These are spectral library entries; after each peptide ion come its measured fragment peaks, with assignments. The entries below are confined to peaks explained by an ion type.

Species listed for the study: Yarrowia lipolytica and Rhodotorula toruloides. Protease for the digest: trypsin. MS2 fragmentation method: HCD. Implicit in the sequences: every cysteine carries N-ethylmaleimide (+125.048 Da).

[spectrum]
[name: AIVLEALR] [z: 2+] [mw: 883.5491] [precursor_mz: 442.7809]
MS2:
157.132/0.706 <a2>
175.117/0.165 <y1>
185.127/0.302 <b2>
185.163/0.239 <internal IV-CO>
213.159/0.115 <internal IV>
284.195/0.119 <b3>
288.201/0.071 <y2>
488.280/0.338 <y4>
601.366/0.526 <y5>
700.432/1.000 <y6>
Match probability: 95%